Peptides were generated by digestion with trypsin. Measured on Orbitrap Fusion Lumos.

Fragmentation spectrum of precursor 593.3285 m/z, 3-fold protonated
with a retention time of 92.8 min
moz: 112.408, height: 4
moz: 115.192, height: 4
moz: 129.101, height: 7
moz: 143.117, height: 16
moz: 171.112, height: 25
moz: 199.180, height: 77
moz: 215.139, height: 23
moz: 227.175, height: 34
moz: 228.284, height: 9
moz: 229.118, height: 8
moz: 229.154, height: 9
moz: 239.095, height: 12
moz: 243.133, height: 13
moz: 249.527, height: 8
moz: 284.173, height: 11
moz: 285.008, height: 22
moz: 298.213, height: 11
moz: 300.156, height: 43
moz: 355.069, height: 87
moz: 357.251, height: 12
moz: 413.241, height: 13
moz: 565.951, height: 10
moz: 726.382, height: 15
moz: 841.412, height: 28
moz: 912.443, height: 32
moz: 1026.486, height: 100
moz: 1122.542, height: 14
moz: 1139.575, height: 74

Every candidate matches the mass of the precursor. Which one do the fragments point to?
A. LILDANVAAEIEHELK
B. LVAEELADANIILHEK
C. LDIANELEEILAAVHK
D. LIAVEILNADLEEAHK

D, namely LIAVEILNADLEEAHK. Compare the matched b and y ions: 1 for A, 2 for B, 3 for C and 8 for D.

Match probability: 99%
Fragment matches: 284.173: y2, 726.382: y6, 841.412: y7, 912.443: y8, 1026.486: y9, 1139.575: y10, 227.175: b2, 298.213: b3, 129.101: y1-H2O, 1122.542: y10-NH3, 199.180: a2, 143.117: int AV-CO, 171.112: int AV, 215.139: int EI-CO, 229.118: int VE, 243.133: int EI, 300.156: int AVE, 413.241: int IAVE